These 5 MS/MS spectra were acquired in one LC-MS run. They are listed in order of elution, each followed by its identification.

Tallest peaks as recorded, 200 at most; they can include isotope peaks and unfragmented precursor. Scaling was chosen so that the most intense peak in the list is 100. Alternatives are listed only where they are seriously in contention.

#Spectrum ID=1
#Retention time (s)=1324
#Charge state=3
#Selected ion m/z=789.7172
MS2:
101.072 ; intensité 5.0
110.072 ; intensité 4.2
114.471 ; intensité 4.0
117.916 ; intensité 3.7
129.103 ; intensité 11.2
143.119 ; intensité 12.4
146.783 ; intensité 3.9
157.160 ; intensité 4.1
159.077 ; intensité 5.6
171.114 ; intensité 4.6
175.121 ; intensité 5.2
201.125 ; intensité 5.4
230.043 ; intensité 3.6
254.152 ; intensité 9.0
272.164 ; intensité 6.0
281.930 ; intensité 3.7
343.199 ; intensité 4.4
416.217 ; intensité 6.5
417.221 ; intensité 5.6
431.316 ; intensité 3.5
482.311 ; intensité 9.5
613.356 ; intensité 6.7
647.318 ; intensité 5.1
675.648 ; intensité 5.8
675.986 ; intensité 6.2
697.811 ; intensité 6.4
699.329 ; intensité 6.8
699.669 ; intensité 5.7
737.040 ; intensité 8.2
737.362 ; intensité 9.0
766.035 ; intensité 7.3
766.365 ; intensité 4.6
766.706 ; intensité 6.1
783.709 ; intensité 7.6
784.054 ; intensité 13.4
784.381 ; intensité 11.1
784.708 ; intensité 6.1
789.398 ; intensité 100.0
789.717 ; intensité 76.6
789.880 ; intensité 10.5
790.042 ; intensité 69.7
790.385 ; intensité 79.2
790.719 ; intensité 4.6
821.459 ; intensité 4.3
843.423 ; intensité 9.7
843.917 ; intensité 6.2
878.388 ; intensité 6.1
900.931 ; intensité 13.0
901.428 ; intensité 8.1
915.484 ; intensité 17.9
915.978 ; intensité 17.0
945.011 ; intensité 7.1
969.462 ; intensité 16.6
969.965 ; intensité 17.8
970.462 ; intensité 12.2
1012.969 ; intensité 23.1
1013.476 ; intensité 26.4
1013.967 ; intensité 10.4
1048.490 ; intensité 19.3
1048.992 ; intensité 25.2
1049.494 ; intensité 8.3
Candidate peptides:
#1 ASLASHDYYRDDMTKMPPLR [99%]
Calculated mass: 2366.1147 Da; Neutral mass: 2366.130 Da
Marked peaks: y1 at 175.12, y4 at 482.31, y5 at 613.36, y13++ at 843.42, y14++ at 900.93, y15++ at 969.46, y16++ at 1012.97, y17++ at 1048.49, y17+++ at 699.33, y19+++ at 766.04, b2 at 159.08, b3 at 272.16, b4 at 343.20, b12++ at 697.81, b3-H2O at 254.15, p-H2O+++ at 783.71, p-NH3+++ at 784.05, p+++ at 789.72, internal-SL at 201.13, imm(H) at 110.07, y17+++ M+1 at 699.67, y19+++ M+1 at 766.37, y13++ M+1 at 843.92, y14++ M+1 at 901.43, y15++ M+1 at 969.97, y15++ M+2 at 970.46, y16++ M+1 at 1013.48, y17++ M+1 at 1048.99, y17++ M+2 at 1049.49

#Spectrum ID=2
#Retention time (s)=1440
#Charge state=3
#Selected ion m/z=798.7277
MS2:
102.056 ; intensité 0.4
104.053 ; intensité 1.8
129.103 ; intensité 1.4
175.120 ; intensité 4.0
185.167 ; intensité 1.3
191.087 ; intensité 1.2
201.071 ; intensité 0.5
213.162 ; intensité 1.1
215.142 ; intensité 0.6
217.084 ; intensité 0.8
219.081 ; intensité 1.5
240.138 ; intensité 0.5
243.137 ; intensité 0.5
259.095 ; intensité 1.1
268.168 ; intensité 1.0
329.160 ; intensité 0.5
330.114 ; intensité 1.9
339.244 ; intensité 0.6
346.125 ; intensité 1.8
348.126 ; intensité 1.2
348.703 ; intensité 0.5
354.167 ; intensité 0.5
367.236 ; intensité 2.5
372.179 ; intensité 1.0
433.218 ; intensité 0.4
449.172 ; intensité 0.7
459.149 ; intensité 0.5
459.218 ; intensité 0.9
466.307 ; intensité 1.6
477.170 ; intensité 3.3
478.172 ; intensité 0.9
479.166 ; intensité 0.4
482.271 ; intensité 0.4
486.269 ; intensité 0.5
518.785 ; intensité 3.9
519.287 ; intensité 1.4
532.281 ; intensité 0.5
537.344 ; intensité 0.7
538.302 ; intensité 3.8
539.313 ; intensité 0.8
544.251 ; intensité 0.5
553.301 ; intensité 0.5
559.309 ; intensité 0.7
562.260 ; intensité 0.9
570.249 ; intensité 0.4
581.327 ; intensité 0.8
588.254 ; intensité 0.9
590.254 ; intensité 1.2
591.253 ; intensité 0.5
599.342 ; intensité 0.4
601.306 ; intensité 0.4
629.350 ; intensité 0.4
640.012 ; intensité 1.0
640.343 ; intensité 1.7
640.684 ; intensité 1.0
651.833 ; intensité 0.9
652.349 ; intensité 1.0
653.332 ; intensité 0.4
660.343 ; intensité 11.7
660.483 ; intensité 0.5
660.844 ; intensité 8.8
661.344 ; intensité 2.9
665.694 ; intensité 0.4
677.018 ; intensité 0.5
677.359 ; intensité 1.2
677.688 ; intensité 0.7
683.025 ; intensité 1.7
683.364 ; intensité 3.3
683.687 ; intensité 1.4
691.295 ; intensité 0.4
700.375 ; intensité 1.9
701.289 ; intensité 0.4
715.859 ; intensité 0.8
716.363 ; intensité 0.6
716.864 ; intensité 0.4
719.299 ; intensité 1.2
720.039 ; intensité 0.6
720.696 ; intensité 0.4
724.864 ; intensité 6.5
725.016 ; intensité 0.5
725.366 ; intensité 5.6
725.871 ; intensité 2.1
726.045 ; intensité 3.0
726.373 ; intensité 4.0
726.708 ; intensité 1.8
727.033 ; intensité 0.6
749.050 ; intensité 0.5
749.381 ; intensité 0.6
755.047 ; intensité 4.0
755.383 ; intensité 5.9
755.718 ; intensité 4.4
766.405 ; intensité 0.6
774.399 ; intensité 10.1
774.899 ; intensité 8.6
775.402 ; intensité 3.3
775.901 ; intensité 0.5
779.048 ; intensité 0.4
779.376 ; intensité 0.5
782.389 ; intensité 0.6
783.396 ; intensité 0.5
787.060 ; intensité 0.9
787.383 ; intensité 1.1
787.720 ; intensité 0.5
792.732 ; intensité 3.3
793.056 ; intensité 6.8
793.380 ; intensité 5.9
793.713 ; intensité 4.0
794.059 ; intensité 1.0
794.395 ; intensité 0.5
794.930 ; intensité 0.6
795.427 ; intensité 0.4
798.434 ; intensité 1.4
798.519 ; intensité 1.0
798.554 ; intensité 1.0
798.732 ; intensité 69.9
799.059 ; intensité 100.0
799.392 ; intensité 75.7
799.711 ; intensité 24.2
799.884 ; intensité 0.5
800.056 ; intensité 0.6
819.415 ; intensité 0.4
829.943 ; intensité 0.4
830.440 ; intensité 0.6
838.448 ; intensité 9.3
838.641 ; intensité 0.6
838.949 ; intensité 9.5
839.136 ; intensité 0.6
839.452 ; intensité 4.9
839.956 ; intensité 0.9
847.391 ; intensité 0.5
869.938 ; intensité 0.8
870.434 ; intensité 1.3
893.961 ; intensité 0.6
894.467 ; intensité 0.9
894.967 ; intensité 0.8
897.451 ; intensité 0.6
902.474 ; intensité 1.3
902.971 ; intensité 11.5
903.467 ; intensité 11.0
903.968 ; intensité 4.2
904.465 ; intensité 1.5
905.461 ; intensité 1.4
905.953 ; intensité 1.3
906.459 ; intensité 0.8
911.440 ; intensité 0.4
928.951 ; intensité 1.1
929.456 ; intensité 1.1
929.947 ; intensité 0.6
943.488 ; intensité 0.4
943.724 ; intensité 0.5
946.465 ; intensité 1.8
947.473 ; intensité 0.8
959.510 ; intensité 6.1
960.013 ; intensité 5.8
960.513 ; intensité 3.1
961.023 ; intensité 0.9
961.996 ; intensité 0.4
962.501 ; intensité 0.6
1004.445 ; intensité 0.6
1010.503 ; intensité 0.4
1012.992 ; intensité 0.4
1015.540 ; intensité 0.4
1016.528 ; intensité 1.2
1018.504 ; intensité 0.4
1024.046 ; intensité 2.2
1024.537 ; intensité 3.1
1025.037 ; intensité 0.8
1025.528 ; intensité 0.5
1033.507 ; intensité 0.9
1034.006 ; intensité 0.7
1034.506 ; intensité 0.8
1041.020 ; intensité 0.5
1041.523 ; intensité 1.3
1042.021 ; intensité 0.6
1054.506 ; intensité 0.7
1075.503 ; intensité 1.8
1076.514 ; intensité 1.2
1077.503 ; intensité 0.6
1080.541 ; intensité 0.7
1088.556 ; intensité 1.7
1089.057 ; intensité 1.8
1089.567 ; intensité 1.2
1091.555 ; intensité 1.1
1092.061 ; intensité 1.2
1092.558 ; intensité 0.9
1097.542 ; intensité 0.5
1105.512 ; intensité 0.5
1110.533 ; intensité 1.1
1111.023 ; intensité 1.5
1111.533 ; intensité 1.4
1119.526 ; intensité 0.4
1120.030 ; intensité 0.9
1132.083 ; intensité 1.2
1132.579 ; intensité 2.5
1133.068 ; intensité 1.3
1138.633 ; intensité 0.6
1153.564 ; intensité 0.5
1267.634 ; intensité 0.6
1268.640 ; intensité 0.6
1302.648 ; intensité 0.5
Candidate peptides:
#1 MSEELEKVEPGEGGRIDSYIR [99%]
Calculated mass: 2393.1533 Da; Neutral mass: 2393.161 Da
Marked peaks: y1 at 175.12, y4 at 538.30, y5 at 653.33, y6 at 766.41, y9++ at 518.79, y12++ at 660.34, y13++ at 724.86, y14++ at 774.40, y15++ at 838.45, y16++ at 902.97, y17++ at 959.51, y18++ at 1024.05, y18+++ at 683.03, y19++ at 1088.56, y19+++ at 726.05, y20++ at 1132.08, y20+++ at 755.05, b2 at 219.08, b3 at 348.13, b4 at 477.17, b5 at 590.25, b6 at 719.30, b7 at 847.39, b8 at 946.47, b9 at 1075.50, b17++ at 928.95, b20++ at 1110.53, y8-NH3 at 962.50, y12-NH3 at 1302.65, y12-NH3++ at 651.83, y13-H2O++ at 715.86, y15-NH3++ at 829.94, y16-H2O++ at 893.96, y16-NH3++ at 894.47, b2-H2O at 201.07, b3-H2O at 330.11, b6-H2O at 701.29, a2 at 191.09, a4 at 449.17, a5 at 562.26, p-H2O+++ at 792.73, p-NH3+++ at 793.06, p+++ at 798.73, internal-EL-CO at 215.14, internal-SE at 217.08, internal-EL at 243.14, internal-EE at 259.10, internal-SEE at 346.13, internal-EEL-H2O at 354.17, internal-EEL at 372.18, imm(E) at 102.06, imm(M) at 104.05, b4 M+1 at 478.17, y9++ M+1 at 519.29, b5 M+1 at 591.25, y12++ M+1 at 660.84, y12++ M+2 at 661.34, y18+++ M+1 at 683.36, y13-H2O++ M+1 at 716.36, y13-H2O++ M+2 at 716.86, y13++ M+1 at 725.37, y13++ M+2 at 725.87, y19+++ M+1 at 726.37, y19+++ M+2 at 726.71, y20+++ M+1 at 755.38, y20+++ M+2 at 755.72, y14++ M+1 at 774.90, y14++ M+2 at 775.40, y14++ M+3 at 775.90, y15-NH3++ M+1 at 830.44, y15++ M+1 at 838.95, y15++ M+2 at 839.45, y15++ M+3 at 839.96, y16-NH3++ M+1 at 894.97, y16++ M+1 at 903.47, y16++ M+2 at 903.97, y16++ M+3 at 904.47, b17++ M+1 at 929.46, b8 M+1 at 947.47, y17++ M+1 at 960.01, y17++ M+2 at 960.51, y17++ M+3 at 961.02, b9 M+1 at 1076.51, y19++ M+1 at 1089.06, y19++ M+2 at 1089.57, y20++ M+1 at 1132.58

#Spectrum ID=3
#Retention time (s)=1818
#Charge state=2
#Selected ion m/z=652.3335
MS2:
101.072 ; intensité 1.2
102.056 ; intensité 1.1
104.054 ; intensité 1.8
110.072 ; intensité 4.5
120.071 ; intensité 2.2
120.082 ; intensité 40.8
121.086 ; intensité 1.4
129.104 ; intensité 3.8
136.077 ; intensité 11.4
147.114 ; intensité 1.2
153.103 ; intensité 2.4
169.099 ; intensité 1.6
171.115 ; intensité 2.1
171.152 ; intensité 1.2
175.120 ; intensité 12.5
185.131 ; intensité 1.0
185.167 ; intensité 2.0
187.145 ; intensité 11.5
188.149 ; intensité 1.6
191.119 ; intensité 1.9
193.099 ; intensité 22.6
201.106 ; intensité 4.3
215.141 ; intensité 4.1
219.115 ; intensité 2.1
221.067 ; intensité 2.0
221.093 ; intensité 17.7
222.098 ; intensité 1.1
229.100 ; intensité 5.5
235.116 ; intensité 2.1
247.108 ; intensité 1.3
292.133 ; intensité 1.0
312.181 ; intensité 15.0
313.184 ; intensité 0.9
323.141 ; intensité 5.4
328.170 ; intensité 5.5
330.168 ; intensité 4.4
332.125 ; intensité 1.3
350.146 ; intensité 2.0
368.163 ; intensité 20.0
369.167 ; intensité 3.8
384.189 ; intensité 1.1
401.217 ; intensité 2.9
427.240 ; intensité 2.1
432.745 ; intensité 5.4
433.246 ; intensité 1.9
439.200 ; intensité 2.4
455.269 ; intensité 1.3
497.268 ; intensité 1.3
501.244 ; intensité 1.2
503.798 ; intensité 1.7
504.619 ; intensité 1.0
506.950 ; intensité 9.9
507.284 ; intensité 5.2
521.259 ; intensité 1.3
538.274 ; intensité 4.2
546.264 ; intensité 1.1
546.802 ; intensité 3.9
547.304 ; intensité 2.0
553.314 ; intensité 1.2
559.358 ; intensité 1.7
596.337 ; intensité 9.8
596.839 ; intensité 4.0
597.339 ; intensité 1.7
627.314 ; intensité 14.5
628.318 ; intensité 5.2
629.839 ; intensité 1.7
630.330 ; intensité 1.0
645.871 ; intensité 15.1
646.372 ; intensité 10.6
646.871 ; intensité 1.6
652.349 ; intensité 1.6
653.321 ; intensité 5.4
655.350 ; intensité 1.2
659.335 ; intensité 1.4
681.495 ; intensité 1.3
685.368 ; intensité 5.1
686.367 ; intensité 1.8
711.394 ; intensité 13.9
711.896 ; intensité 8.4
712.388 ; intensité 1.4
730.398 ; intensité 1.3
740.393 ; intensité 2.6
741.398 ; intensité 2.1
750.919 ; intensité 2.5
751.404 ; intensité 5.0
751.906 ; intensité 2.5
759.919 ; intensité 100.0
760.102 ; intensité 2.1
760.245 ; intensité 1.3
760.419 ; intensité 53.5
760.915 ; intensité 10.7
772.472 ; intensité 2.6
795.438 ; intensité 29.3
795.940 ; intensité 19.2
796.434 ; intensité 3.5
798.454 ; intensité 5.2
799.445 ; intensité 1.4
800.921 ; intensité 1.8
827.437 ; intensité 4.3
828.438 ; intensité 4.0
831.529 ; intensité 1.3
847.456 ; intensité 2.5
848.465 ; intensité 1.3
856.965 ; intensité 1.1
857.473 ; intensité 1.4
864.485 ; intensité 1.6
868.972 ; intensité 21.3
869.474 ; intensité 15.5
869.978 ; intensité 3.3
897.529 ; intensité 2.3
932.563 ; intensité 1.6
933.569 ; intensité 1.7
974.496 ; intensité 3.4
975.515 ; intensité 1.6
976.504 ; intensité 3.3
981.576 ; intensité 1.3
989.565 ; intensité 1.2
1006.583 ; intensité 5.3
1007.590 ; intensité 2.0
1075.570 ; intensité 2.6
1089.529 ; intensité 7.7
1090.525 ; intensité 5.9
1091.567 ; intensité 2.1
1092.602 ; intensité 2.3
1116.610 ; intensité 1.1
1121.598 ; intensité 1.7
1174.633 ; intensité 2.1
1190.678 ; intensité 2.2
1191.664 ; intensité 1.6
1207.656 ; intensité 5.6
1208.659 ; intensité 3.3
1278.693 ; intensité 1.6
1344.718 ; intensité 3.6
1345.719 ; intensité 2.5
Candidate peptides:
#1 TLDFSLPEPER [99%]
Calculated mass: 1302.6456 Da; Neutral mass: 1302.652 Da
Marked peaks: y1 at 175.12, y3 at 401.22, y5 at 627.31, y6 at 740.39, y7 at 827.44, y8 at 974.50, y9 at 1089.53, b2 at 215.14, b3 at 330.17, y3-NH3 at 384.19, b5-H2O at 546.26, a2 at 187.15, imm(E) at 102.06, imm(F) at 120.08, imm(F) M+1 at 121.09, a2 M+1 at 188.15, y5 M+1 at 628.32, y6 M+1 at 741.40, y7 M+1 at 828.44, y9 M+1 at 1090.53
Another precursor seems to contribute: GYFAPMVVVEGIRPEHR, 3+, precursor 653.01. Ions: b2 at 221.09, y2 at 312.18, b3 at 368.16, b4 at 439.20, y4 at 538.27, y7 at 864.49, y9 at 1092.60, y10 at 1191.66

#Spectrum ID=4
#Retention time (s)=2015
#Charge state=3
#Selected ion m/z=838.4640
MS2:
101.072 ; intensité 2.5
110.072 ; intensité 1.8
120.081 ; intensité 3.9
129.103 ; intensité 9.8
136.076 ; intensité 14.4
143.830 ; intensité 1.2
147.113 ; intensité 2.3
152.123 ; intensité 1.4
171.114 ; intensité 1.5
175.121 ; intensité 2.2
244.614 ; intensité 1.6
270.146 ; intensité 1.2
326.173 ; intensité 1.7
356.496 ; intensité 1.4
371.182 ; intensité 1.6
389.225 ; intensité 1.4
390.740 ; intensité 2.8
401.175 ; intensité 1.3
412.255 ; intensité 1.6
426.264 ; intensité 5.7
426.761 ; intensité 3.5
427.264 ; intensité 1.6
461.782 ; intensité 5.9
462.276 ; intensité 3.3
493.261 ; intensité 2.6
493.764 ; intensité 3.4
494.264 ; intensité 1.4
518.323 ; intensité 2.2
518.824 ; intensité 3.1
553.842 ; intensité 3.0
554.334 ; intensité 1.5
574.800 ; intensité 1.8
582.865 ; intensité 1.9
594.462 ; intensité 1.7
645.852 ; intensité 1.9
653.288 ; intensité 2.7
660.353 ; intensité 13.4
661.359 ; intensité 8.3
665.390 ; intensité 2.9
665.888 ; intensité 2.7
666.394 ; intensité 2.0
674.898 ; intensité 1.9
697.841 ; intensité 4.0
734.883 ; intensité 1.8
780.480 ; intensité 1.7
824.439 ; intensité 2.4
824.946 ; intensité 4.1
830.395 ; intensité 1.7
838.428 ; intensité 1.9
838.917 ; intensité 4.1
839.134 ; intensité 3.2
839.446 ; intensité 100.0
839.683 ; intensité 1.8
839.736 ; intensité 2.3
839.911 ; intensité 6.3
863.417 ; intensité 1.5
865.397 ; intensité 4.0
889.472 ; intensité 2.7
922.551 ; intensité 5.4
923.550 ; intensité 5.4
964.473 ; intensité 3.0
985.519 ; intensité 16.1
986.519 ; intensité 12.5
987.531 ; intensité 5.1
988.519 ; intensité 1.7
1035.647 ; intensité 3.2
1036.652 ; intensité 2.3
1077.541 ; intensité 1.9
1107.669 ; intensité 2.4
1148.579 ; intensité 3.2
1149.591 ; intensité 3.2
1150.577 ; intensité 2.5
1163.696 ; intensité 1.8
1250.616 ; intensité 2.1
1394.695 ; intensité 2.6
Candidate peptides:
#1 VRVSPLGAAALAGTTYPLDPSMVAR [90%]
Calculated mass: 2512.3472 Da; Neutral mass: 2512.370 Da
Marked peaks: y1 at 175.12, y6 at 660.35, y9 at 985.52, y9++ at 493.26, y10 at 1148.58, y10++ at 574.80, b8 at 780.48, b8++ at 390.74, b9++ at 426.26, b10 at 922.55, b10++ at 461.78, b11 at 1035.65, b11++ at 518.32, b12++ at 553.84, b13 at 1163.70, b2-NH3++ at 120.08, b15-NH3++ at 674.90, internal-LG at 171.11, internal-PLD at 326.17, imm(Y) at 136.08, b9++ M+1 at 426.76, b9++ M+2 at 427.26, y6 M+1 at 661.36, b10 M+1 at 923.55, y9 M+1 at 986.52, b11 M+1 at 1036.65, y10 M+1 at 1149.59

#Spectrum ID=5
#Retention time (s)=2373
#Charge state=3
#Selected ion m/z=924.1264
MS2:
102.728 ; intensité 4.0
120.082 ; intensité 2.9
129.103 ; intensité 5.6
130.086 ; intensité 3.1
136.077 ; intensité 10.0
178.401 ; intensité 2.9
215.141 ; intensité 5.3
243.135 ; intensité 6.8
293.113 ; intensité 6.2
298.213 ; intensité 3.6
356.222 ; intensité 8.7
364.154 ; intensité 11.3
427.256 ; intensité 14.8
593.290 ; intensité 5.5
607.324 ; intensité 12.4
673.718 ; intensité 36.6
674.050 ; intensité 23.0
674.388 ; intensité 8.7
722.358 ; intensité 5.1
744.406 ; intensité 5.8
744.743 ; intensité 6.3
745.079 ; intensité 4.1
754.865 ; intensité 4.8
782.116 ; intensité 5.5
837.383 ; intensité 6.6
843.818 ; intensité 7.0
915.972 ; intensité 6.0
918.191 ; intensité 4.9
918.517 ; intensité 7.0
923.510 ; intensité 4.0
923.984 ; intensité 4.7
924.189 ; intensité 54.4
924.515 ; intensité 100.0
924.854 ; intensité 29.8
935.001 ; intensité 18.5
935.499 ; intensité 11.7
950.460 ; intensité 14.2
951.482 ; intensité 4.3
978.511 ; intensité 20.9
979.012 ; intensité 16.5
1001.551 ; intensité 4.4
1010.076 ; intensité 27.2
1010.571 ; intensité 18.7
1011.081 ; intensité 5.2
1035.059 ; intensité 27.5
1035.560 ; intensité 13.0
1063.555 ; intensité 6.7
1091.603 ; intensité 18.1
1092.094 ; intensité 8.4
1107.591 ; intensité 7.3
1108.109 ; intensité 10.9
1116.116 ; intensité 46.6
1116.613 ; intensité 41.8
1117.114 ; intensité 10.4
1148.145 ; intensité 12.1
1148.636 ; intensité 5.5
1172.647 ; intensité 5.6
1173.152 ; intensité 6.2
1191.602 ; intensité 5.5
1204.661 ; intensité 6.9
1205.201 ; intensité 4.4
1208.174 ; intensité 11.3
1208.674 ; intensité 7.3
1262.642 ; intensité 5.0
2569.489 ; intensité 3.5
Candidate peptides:
#1 MPIKSVDEMTAYAAAQIIDDPAYTR [90%]
Calculated mass: 2769.3354 Da; Neutral mass: 2769.357 Da
Marked peaks: y5 at 607.32, y6 at 722.36, y7 at 837.38, y8 at 950.46, y9 at 1063.56, y10 at 1191.60, y11 at 1262.64, b14++ at 754.87, b11-H2O++ at 593.29, imm(Y) at 136.08

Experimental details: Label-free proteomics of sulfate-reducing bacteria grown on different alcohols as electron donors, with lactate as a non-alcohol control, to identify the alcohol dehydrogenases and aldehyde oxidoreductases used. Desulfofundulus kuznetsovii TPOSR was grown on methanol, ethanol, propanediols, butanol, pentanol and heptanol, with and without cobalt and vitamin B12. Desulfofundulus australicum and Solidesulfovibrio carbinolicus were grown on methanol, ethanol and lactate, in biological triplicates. Mid-exponential cells pelleted, sonicated, reduced (DTT), urea-denatured, acrylamide-alkylated, protein aggregation capture on magnetic beads, on-bead trypsin digestion, C8 cleanup; label-free nLC-MS/MS on Orbitrap Exploris 480. Cleavage enzyme: trypsin. MS/MS on Orbitrap Exploris 480, fragmentation by HCD.